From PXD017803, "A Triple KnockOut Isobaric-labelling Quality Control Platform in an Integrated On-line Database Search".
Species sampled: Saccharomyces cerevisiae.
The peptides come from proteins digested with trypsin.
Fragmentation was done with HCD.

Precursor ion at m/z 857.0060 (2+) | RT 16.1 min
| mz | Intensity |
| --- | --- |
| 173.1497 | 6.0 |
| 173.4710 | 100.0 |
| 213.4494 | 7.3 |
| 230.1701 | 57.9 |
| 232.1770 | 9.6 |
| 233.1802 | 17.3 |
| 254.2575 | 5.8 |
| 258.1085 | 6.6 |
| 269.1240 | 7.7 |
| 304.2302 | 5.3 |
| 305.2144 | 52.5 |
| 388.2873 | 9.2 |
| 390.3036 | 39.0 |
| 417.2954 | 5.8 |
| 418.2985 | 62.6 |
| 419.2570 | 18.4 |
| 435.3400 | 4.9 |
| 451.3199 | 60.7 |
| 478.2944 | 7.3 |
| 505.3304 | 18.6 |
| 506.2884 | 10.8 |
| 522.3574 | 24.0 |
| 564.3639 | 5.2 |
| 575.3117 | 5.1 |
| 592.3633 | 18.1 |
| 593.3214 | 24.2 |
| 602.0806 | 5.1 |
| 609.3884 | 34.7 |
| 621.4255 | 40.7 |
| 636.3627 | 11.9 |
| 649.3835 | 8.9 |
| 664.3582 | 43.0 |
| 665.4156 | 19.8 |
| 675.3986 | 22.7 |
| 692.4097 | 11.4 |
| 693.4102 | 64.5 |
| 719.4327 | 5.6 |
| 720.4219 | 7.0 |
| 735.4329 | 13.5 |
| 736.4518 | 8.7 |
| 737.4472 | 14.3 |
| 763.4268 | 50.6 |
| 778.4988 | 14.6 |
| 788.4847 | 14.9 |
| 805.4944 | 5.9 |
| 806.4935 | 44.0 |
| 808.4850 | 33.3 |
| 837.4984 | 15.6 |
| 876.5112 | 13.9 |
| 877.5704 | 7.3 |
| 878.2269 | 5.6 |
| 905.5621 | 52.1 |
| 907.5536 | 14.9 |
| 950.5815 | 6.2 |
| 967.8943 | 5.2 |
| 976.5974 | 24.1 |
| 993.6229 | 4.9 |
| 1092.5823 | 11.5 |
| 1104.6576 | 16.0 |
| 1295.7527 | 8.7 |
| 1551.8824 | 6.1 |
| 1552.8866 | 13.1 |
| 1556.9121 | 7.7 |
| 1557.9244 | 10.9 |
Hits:
* [iTRAQ8plex]-NSSAVITDGLK[iTRAQ8plex], 99%
PTMs: an iTRAQ 8-plex tag on the N-terminus and an iTRAQ 8-plex tag on K11
Molecular formula: C60[13C]14H129N19[15N]2O24
Monoisotopic mass: 1711.9930 Da
Precursor mass error: +2.6 ppm
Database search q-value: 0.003
Source protein: Cystathionine beta-synthase (CYS4, P32582)
Precursor neutral mass: 1711.997 Da
Annotated peaks: 305.21 cleaved tag | 419.26 b1 | 451.32 y1 | 478.29 a2 | 506.29 b2 | 575.31 b3-H2O | 593.32 b3 | 621.43 y3 | 636.36 a4 | 664.36 b4 | 719.43 y4-NH3 | 735.43 a5 | 736.45 y4 | 763.43 b5 | 837.50 y5 | 876.51 b6 | 950.58 y6 | 1092.58 b8